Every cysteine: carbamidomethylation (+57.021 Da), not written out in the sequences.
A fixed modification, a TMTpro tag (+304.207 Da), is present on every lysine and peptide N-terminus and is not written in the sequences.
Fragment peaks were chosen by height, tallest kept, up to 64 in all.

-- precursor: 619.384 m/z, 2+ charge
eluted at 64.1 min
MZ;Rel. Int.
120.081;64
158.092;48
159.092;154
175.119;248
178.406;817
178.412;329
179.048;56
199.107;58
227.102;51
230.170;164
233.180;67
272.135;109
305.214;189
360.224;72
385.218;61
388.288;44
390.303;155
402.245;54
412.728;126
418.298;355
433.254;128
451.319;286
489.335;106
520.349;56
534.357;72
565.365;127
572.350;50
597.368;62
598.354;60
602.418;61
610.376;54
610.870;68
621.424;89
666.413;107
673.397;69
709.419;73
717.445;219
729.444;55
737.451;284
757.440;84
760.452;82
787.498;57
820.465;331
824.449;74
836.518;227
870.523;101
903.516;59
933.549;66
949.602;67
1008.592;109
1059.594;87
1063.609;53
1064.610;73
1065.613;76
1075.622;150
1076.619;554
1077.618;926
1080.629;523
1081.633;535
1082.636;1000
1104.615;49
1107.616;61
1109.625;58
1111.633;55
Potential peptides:
1. IFTAVLNR (prob. 0.99)
PTMs: only the fixed ones
Formula: C51[13C]7H97N13[15N]2O14
Monoisotopic mass: 1236.7515 Da
Explained intensity: 25%
Bonds covered: 7 of 7
Precursor neutral mass: 1236.753 Da
Fragment assignments:
120.081 immonium F
158.092 y1-NH3
175.119 y1
272.135 y2-NH3
305.214 whole tag
385.218 y3-NH3
390.303 a1
402.245 y3
418.298 b1
565.365 b2
572.350 y5
610.376 precursor-H2O(2+)
610.870 precursor-NH3(2+)
666.413 b3
673.397 y6
737.451 b4
820.465 y7
836.518 b5
949.602 b6

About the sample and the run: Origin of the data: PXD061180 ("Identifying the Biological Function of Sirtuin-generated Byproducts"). Sample origin: Homo sapiens. HCT116 NP-40 lysates treated 30 min with 1 mM metabolite or water, heated 48-58 °C, soluble fraction pooled, SP3 trypsin/LysC digestion, TMTpro labelling, basic RP fractionation (12 fractions), nanoLC-MS/MS on Orbitrap Fusion Lumos, HCD MS2. The sample: strain: HCT116; material: cell lysate; extract: soluble fraction after 48-58 °C heat gradient; multiplexed treatments: water control, O-acetyl-ADP-ribose, ADP-ribose, nicotinamide, NAD, AMP (1 mM each). Enzyme: trypsin. Note that the data were acquired on Orbitrap Fusion Lumos with HCD fragmentation.